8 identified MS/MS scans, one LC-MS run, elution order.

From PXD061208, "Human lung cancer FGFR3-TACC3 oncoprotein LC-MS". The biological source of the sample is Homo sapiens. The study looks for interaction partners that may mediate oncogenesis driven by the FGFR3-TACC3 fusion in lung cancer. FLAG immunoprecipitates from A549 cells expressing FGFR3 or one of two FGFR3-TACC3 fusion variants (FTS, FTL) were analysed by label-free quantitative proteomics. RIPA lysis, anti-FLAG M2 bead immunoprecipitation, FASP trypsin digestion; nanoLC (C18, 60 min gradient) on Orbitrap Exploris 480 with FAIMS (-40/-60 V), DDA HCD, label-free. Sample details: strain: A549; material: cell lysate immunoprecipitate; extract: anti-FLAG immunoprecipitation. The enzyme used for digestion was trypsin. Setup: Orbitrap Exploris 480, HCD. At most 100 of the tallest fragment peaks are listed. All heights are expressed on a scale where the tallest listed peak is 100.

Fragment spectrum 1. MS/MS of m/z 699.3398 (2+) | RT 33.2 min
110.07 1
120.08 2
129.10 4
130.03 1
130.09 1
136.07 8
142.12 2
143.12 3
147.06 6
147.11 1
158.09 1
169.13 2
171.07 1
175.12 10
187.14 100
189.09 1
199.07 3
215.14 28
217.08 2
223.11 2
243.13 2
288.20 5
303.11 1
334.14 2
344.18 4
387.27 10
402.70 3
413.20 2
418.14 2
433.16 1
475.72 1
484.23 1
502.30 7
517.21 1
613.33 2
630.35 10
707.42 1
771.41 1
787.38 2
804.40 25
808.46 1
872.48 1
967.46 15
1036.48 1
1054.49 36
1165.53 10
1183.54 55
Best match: TIESYC[+71.0371]QDVLR
Probability correct: 90%
Also possible: n/a
Species: Homo sapiens
Ions assigned: imm Y 136.07; y1-NH3 158.09; y1 175.12; a2 187.14; internal ES-CO 189.09; internal ES-H2O 199.07; b2 215.14; internal ES 217.08; internal IE 243.13; y2 288.20; internal C[+71.0371]Q 303.11; b3 344.18; y3 387.27; y6++ 402.70; b4-H2O 413.20; internal C[+71.0371]QD 418.14; y7-NH3++ 475.72; y7++ 484.23; y4 502.30; y5-NH3 613.33; y5 630.35; y6-NH3 787.38; y6 804.40; y7 967.46; y8-H2O 1036.48; y8 1054.49; y9-H2O 1165.53; y9 1183.54

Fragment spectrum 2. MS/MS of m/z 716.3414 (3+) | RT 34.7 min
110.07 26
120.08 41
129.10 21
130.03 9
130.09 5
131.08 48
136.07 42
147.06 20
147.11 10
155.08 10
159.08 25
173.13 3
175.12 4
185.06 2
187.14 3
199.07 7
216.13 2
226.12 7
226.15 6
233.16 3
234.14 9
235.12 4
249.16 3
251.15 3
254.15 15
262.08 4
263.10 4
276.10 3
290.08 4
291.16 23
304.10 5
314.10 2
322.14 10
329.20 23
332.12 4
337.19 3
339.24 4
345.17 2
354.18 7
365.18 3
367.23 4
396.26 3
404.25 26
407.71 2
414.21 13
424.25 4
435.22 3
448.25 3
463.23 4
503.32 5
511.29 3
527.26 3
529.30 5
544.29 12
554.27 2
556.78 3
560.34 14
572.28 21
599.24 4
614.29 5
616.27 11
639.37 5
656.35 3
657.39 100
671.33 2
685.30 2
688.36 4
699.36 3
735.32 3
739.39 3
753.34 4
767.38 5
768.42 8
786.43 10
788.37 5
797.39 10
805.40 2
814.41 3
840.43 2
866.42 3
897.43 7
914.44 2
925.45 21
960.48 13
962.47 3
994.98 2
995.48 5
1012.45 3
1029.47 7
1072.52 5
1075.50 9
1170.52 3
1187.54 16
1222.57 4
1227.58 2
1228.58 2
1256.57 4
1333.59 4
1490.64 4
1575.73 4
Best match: SAYLHPQQFDC[+71.0371]EPGVLGSK
Probability correct: 90%
Also possible: n/a
Species: Homo sapiens
Ions assigned: imm H 110.07; imm F 120.08; y1-H2O 129.10; y1-NH3 130.09; a2 131.08; imm Y 136.07; y1 147.11; internal PG 155.08; b2 159.08; y2-H2O 216.13; internal PQ 226.12; y2 234.14; internal LH 251.15; internal PGV 254.15; internal DC[+71.0371]-CO 262.08; internal FD 263.10; internal C[+71.0371]E-CO 276.10; internal DC[+71.0371] 290.08; y3 291.16; internal C[+71.0371]E 304.10; b3 322.14; y7++ 329.20; internal PQQ 354.18; internal PGVL 367.23; y4 404.25; internal YLH 414.21; internal PGVLG 424.25; b4 435.22; b8++ 463.23; y5 503.32; internal PGVLGS 511.29; a5 544.29; b5-H2O 554.27; y6 560.34; b5 572.28; internal PQQFD 616.27; y7 657.39; y8-H2O 768.42; y8 786.43; y14++ 788.37; b7 797.39; b8 925.45; y9 960.48; y17++ 994.98; y17++ iso1 995.48; b9 1072.52; y10 1075.50; b10-NH3 1170.52; b10 1187.54; y11 1222.57; y14 1575.73

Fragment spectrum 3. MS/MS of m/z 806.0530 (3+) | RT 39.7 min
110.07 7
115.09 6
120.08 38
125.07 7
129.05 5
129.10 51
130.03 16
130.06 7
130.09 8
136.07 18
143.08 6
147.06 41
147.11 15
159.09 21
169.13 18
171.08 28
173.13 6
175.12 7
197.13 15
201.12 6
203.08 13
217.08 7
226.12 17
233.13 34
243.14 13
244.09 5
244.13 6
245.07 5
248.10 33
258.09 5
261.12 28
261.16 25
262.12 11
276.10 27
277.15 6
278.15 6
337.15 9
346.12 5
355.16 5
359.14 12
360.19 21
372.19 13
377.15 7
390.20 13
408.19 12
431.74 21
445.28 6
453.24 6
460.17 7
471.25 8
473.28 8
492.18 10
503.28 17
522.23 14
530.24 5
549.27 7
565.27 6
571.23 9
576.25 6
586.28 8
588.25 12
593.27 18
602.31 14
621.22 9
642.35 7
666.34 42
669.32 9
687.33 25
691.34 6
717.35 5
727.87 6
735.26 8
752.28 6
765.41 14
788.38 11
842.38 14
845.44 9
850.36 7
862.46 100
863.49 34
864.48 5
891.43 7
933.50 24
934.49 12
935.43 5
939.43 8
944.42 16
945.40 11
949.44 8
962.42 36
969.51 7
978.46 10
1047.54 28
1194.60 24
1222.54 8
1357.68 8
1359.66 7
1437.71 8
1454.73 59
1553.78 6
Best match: C[+71.0371]TTDENKVPYFNAPVYLENK
Probability correct: 90%
Also possible: n/a
Species: Homo sapiens
Ions assigned: imm F 120.08; y1-H2O 129.10; y1-NH3 130.09; imm Y 136.07; a1 147.06; y1 147.11; internal VP-CO 169.13; internal VP 197.13; internal TD 217.08; internal PY-CO 233.13; y2-H2O 243.14; internal EN 244.09; y2-NH3 244.13; a2 248.10; b2-H2O 258.09; internal PY 261.12; y2 261.16; internal FN 262.12; b2 276.10; internal YL 277.15; internal TDE 346.12; b3-H2O 359.14; internal VPY 360.19; y3-H2O 372.19; b3 377.15; y3 390.20; internal PYF 408.19; y7++ 431.74; internal TDEN 460.17; internal ENKV 471.25; internal PVYL 473.28; b4 492.18; y4 503.28; internal PYFN 522.23; b9++ 530.24; internal PYFNA 593.27; internal PVYLE 602.31; b5 621.22; y5 666.34; y12++ 727.87; b6 735.26; y6 765.41; y7-NH3 845.44; y7 862.46; y8 933.50; b8-H2O 944.42; b8-NH3 945.40; b8 962.42; y9 1047.54; y10 1194.60; b10 1222.54; y11 1357.68; y12-NH3 1437.71; y12 1454.73; y13 1553.78

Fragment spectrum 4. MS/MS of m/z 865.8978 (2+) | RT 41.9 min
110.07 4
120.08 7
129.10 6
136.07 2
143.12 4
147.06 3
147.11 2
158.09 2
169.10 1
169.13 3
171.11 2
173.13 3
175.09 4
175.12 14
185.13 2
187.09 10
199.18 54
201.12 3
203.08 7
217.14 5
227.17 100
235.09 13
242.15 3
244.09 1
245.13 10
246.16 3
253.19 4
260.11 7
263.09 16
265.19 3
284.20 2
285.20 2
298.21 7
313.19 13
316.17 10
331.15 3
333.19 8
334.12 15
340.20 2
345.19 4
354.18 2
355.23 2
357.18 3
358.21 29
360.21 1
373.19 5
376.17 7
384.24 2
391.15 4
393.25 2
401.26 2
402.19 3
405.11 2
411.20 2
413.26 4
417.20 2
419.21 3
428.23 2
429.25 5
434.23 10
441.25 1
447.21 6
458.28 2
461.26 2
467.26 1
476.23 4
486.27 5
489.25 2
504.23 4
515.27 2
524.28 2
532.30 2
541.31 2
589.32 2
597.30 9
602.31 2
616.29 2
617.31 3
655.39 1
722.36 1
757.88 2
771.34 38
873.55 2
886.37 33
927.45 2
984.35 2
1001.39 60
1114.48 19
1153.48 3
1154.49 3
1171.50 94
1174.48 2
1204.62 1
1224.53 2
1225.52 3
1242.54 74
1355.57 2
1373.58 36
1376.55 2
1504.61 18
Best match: LLMMAGIDDC[+71.0371]YTSAR
Probability correct: 90%
Also possible: n/a
Species: Homo sapiens
Ions assigned: imm Y 136.07; internal GI-CO 143.12; y1-NH3 158.09; internal GI 171.11; internal MA-CO 175.09; y1 175.12; a2 199.18; internal MA 203.08; internal LM-CO 217.14; b2 227.17; internal MM-CO 235.09; internal AGI 242.15; internal LM 245.13; y2 246.16; internal MAG 260.11; internal MM 263.09; y3 333.19; internal MMA 334.12; b3-H2O 340.20; internal AGID 357.18; b3 358.21; internal MAGI 373.19; internal LMM 376.17; internal MMAG 391.15; internal DDC[+71.0371] 405.11; y4-NH3 417.20; y4 434.23; internal LMMA 447.21; a4 461.26; b4 489.25; a6 589.32; y5 597.30; b6 617.31; y6 771.34; y7 886.37; y8 1001.39; y9 1114.48; y10-H2O 1153.48; y10-H2O iso1 1154.49; y10 1171.50; y11-H2O 1224.53; y11 1242.54; y12-H2O 1355.57; y12 1373.58; y13 1504.61

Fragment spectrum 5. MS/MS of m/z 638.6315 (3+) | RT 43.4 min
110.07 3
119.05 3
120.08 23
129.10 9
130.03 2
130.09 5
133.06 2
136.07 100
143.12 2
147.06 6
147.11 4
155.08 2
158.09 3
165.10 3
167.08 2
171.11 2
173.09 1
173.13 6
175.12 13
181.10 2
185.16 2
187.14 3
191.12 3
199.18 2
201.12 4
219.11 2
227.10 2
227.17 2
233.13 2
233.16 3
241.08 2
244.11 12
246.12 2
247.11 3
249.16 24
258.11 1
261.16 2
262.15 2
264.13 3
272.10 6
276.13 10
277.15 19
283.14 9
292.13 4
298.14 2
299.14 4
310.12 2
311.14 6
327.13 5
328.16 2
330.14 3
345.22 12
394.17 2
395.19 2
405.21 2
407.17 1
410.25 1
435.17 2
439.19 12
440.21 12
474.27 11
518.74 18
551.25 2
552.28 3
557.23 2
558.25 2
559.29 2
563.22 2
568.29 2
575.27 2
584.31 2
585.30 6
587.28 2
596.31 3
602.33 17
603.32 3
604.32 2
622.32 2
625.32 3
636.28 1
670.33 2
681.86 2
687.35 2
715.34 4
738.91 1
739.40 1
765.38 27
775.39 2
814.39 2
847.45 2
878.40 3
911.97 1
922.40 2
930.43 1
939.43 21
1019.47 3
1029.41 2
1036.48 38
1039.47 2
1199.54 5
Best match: LYYFQYPC[+71.0371]YQEGLR
Probability correct: 90%
Also possible: n/a
Species: Homo sapiens
Ions assigned: imm F 120.08; imm Y 136.07; internal GL-CO 143.12; y1-NH3 158.09; internal GL 171.11; y1 175.12; internal PC[+71.0371]-CO 244.11; a2 249.16; internal QE 258.11; internal QY-CO 264.13; internal PC[+71.0371] 272.10; internal FQ 276.13; b2 277.15; internal YF-CO 283.14; internal QY 292.13; internal YY-CO 299.14; internal YF 311.14; internal YY 327.13; y3 345.22; internal YPC[+71.0371] 435.17; internal YFQ 439.19; b3 440.21; y4 474.27; y8++ 518.74; a4 559.29; internal QYPC[+71.0371] 563.22; y5-H2O 584.31; y5-NH3 585.30; b4 587.28; a5 687.35; b5 715.34; y6 765.38; b6 878.40; y7-NH3 922.40; y7 939.43; y8 1036.48; y9 1199.54

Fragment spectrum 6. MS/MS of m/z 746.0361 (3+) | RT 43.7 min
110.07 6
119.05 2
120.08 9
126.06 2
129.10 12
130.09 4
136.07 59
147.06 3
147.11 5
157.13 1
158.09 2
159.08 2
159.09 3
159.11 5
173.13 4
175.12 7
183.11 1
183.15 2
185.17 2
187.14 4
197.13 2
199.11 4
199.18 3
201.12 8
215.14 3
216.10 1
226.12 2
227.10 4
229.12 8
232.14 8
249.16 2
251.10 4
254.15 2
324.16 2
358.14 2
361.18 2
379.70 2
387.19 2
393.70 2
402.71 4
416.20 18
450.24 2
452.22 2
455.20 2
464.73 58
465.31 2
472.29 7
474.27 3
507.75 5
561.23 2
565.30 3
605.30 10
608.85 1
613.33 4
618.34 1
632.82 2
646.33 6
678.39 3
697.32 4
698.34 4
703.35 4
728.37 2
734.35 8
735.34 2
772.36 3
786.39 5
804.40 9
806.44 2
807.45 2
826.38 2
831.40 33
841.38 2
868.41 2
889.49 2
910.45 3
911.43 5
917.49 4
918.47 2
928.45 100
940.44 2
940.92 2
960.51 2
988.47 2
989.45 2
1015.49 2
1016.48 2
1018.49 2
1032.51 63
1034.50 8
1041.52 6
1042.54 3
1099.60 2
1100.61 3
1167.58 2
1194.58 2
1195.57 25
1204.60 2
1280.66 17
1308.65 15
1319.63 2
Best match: RTTLC[+71.0371]GTLDYLPPEMIEGR
Probability correct: 90%
Also possible: n/a
Species: Homo sapiens
Ions assigned: imm Y 136.07; y1-NH3 158.09; internal GT 159.08; y1 175.12; internal TL-CO 187.14; internal TL-H2O 197.13; internal PE-CO 199.11; internal LD-CO 201.12; internal TL 215.14; internal PE 227.10; internal LD 229.12; y2 232.14; internal PEM 358.14; y3 361.18; internal GTLD 387.19; b7-H2O++ 393.70; b7++ 402.71; y7++ 416.20; b8-H2O++ 450.24; internal PPEM 455.20; y8++ 464.73; b4 472.29; y4 474.27; b9-H2O++ 507.75; y5 605.30; a5 618.34; b5 646.33; internal PPEMIE 697.32; b6 703.35; y6 734.35; b7-H2O 786.39; b7 804.40; y7 831.40; a8 889.49; y8-H2O 910.45; y8-NH3 911.43; b8 917.49; y8 928.45; b9-NH3 1015.49; b9 1032.51; y9 1041.52; a10 1167.58; b10 1195.57; y10 1204.60; a11 1280.66; b11 1308.65; y11 1319.63

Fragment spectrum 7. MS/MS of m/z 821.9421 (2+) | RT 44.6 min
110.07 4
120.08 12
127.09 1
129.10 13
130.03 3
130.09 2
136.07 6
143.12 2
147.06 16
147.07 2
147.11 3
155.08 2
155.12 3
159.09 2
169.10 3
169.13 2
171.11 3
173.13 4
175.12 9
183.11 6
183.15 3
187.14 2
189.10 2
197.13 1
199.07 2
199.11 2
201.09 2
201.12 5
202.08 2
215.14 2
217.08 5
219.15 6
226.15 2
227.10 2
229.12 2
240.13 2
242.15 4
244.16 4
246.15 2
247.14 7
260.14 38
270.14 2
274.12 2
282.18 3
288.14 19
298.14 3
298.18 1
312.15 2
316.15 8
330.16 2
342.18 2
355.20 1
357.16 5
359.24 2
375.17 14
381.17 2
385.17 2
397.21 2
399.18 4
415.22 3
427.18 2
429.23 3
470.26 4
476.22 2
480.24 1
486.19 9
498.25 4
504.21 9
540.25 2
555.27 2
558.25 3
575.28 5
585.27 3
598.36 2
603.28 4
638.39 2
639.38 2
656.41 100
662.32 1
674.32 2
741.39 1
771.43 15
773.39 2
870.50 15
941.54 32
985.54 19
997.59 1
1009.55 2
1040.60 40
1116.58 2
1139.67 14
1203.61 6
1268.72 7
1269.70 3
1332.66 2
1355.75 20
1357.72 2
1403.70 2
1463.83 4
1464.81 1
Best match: C[+71.0371]LSEVVAVDPSILAR
Probability correct: 90%
Also possible: n/a
Species: Homo sapiens
Ions assigned: internal VA-CO 143.12; a1 147.06; internal VA 171.11; internal LS-CO 173.13; y1 175.12; internal LS-H2O 183.11; internal SE-H2O 199.07; internal LS 201.12; internal SE 217.08; internal EV 229.12; y2 246.15; a2 260.14; b2 288.14; internal SEV-H2O 298.14; internal PSI 298.18; internal VDP 312.15; internal SEV 316.15; internal LSE 330.16; b3-H2O 357.16; y3 359.24; b3 375.17; internal VDPS 399.18; internal SEVV 415.22; a4 476.22; b4-H2O 486.19; b4 504.21; a5 575.28; b5-H2O 585.27; b5 603.28; y6-H2O 638.39; y6-NH3 639.38; y6 656.41; y7 771.43; b7 773.39; y8 870.50; y9 941.54; y10 1040.60; y11 1139.67; y12 1268.72; y13 1355.75

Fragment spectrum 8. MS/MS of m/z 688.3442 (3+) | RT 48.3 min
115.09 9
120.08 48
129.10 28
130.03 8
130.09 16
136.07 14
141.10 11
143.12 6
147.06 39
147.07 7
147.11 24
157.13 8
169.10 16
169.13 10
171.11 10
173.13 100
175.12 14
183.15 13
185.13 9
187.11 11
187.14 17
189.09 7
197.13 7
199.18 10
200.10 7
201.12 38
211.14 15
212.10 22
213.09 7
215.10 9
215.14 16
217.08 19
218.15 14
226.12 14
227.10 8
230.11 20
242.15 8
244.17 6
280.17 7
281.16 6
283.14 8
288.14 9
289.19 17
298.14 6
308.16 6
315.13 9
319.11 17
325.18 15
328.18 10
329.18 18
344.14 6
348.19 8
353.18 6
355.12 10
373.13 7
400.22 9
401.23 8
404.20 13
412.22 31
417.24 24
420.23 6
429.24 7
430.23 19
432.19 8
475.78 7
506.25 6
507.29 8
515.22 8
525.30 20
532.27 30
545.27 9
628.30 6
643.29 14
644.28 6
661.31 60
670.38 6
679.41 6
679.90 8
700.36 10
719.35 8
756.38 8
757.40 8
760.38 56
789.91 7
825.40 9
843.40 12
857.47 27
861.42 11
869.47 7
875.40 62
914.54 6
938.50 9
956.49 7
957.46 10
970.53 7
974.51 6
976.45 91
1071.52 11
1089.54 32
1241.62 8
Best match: SIQTIC[+71.0371]SGLLTDVEDQAAK
Probability correct: 90%
Also possible: n/a
Species: Homo sapiens
Ions assigned: y1-H2O 129.10; y1-NH3 130.09; internal GL-CO 143.12; y1 147.11; internal GL 171.11; a2 173.13; internal DV-CO 187.11; internal TI-CO 187.14; internal TD-CO 189.09; internal TI-H2O 197.13; internal QA 200.10; b2 201.12; internal QT-H2O 212.10; internal DV 215.10; internal TI 215.14; internal TD 217.08; y2 218.15; internal QT 230.11; internal IQ 242.15; internal IC[+71.0371] 288.14; y3 289.19; internal DQA 315.13; internal C[+71.0371]SG 319.11; b3 329.18; internal DVE 344.14; internal EDQ-H2O 355.12; internal EDQ 373.13; y4-NH3 400.22; b4-H2O 412.22; y4 417.24; internal LTDV 429.24; b4 430.23; internal IC[+71.0371]SG 432.19; b5-H2O 525.30; y5 532.27; y10++ 545.27; y6-H2O 643.29; y6-NH3 644.28; y6 661.31; y7 760.38; b8-H2O 843.40; b8 861.42; y8 875.40; b9-H2O 956.49; b9-NH3 957.46; b9 974.51; y9 976.45; y10-H2O 1071.52; y10 1089.54; y12-H2O 1241.62